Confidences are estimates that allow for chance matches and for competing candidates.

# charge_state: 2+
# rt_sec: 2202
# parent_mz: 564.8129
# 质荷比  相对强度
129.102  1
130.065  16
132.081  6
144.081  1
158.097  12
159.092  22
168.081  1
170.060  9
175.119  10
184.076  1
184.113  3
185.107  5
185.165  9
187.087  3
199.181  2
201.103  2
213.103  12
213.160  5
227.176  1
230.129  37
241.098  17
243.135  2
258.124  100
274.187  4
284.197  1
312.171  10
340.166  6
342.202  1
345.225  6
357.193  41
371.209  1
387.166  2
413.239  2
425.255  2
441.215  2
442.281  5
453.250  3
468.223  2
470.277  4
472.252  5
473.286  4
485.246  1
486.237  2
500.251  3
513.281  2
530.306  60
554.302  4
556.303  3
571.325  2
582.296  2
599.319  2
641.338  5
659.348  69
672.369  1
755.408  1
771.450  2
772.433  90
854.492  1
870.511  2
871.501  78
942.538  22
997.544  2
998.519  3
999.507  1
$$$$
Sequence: WAVIQ[+0.9840]GQAVR [99%]
Mods: deamidation on Q5; Elemental formula: C51H81N15O14; Calculated monoisotopic mass: 1127.6087 Da; Protein match: Mitotic interactor and substrate of PLK1 (MISP, Q8IVT2); Residues: 144-153; Observed mass: 1127.611 Da; Stretches of unproven order: none
Fragment annotation: b2 (258.124) | y7 (772.433) | y8 (871.501) | y6 (659.348) | y5 (530.306) | b3 (357.193) | a2 (230.129) | immonium W (159.092) | y9 (942.538) | y1 (175.119) | int. VI-CO (185.165) | y3 (345.225) | int. VI (213.160) | a4 (442.281) | y2 (274.187) | b4 (470.277) | y4 (473.286) | precursor-NH3++ (556.303) | b5-NH3 (582.296) | b5 (599.319) | a5 (571.325) | y5-NH3 (513.281) | int. AVIQ[+0.9840] (413.239) | int. IQ[+0.9840] (243.135) | int. AVI (284.197) | int. VIQ[+0.9840] (342.202) | y7-NH3 (755.408)

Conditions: The origin of the sample is Homo sapiens. Digestion enzyme: trypsin. Fragmentation = HCD.